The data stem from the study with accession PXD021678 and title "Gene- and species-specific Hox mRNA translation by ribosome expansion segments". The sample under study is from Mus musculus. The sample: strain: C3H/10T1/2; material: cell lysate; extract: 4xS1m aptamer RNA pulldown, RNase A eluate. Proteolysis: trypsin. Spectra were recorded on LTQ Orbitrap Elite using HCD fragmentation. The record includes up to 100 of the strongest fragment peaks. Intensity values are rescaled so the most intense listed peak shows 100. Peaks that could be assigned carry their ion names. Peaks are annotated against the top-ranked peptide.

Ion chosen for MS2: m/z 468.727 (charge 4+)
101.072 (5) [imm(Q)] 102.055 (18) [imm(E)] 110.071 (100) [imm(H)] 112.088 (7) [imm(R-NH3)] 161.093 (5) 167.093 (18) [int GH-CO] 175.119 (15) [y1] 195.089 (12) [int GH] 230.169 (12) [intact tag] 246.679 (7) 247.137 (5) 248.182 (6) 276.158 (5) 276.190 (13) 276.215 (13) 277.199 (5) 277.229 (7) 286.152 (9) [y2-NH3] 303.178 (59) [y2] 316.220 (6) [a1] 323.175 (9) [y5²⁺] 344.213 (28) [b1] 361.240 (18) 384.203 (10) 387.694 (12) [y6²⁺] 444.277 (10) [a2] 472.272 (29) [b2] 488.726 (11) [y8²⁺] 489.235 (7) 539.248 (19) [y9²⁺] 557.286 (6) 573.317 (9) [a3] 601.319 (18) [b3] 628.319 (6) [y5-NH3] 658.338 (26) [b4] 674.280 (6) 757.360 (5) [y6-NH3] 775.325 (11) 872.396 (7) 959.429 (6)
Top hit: (+229.16)-NQEGHTSDEARDQR (99%)
Modified residues: a TMT 6/10/11-plex tag on the N-terminus | Chemical formula: C70[13C]4H119N26[15N]O30 | Calculated mass: 1870.8721 Da | Explained intensity: 76% | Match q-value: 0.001 | Protein: NFX1-type zinc finger-containing protein 1 (Znfx1, Q8R151) | Position in protein: 77-90 | Precursor neutral mass: 1870.879 Da | Residues the ladder does not order: S7-D8, A10-D12